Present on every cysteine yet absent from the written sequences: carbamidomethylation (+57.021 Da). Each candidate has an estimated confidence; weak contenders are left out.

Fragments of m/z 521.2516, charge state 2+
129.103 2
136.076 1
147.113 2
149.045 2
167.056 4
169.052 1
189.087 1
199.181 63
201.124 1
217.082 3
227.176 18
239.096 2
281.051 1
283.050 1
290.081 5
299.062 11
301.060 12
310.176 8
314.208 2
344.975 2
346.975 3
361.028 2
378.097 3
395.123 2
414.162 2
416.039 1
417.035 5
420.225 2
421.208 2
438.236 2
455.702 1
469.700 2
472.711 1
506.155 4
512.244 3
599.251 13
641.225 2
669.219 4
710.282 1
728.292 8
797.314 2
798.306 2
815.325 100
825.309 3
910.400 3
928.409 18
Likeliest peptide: LLSECQ[Deamidated]YK
Estimated confidence: 0.99
Other candidates: none
Modifications: deamidation on Q6 | Formula: C45H72N10O16S | Mass error: +3.6 ppm | Share of listed intensity explained: 79% | Organism: Homo sapiens
Fragment matches: 147.113 = y(1) | 310.176 = y(2) | 599.251 = y(4) | 728.292 = y(5) | 815.325 = y(6) | 928.409 = y(7) | 227.176 = b(2) | 314.208 = b(3) | 129.103 = y(1)-H2O | 421.208 = y(3)-H2O | 710.282 = y(5)-H2O | 797.314 = y(6)-H2O | 798.306 = y(6)-NH3 | 910.400 = y(7)-H2O | 455.702 = y(7)-H2O++ | 199.181 = a(2) | 512.244 = precursor-H2O++ | 189.087 = internal SE-CO | 201.124 = internal LS | 217.082 = internal SE | 290.081 = internal EC | 506.155 = internal SECQ[Deamidated] | 136.076 = immonium Y

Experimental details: Sample: Homo sapiens. The enzyme used for digestion was trypsin. Fragmentation was carried out by HCD.